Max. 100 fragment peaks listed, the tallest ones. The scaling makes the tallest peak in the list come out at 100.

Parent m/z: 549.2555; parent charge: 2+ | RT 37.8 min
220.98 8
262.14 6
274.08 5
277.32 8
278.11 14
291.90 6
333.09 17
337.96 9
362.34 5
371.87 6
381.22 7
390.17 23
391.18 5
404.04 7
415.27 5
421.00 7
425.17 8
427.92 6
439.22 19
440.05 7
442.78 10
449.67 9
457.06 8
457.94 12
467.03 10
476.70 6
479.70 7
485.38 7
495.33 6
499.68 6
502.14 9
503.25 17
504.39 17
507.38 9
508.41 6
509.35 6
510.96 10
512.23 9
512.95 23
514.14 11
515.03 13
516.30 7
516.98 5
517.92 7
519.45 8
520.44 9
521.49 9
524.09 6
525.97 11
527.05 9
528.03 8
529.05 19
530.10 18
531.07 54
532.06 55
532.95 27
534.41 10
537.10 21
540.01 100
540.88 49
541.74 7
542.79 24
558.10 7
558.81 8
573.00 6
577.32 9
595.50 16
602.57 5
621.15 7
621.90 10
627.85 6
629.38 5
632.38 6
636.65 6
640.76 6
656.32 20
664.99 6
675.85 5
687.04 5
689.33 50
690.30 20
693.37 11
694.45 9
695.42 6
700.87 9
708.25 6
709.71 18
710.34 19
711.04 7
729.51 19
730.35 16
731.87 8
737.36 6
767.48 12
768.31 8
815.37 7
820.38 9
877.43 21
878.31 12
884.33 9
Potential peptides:
1. GYGMGELGASR - near certain
Modifications: none
Formula: C45H72N14O16S
Monoisotopic mass: 1096.4971 Da
Precursor error: -0.6 ppm
Matched intensity: 25%
Bond coverage: 8 of 10
Measured neutral mass: 1096.496 Da
Residues whose order the peaks leave open: G1-Y2, S10-R11
Peak labels:
540.01 prec-18(2+)
689.33 y7
390.17 y4
877.43 y9
439.22 y9(2+)
503.25 y5
333.09 y3
278.11 b3
878.31 y9 M+1
820.38 y8
220.98 b2
381.22 a4
632.38 y6
262.14 y2
708.25 b7

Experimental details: Proteolysis was carried out with trypsin. Dissociation method: CID. Fragment masses are of low resolution, good to about 0.5 m/z.